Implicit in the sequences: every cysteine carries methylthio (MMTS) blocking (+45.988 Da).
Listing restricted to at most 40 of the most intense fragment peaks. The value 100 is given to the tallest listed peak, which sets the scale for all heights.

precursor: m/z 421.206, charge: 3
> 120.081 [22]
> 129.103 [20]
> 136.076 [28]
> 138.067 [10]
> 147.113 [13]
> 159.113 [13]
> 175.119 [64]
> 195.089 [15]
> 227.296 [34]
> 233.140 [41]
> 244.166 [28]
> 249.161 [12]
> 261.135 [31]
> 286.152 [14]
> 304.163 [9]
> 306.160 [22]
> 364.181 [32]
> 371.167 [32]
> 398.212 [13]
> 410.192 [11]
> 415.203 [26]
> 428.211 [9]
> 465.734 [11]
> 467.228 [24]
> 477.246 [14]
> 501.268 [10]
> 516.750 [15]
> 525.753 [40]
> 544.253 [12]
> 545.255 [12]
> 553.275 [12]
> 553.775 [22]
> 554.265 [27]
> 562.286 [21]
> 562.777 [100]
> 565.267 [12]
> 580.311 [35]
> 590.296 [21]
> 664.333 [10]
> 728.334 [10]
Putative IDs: not identified
Measured neutral mass: 1260.596 Da

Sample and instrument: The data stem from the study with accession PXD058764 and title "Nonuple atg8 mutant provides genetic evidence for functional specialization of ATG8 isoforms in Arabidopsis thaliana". Sample from Arabidopsis thaliana. Conditions of this sample: strain: Col-0; material: seedlings, 7-day-old; extract: streptavidin pull-down of biotinylated proteins, on-bead trypsin digest. The protease used was trypsin. MS instrument: Orbitrap Exploris 480 | fragmentation: HCD.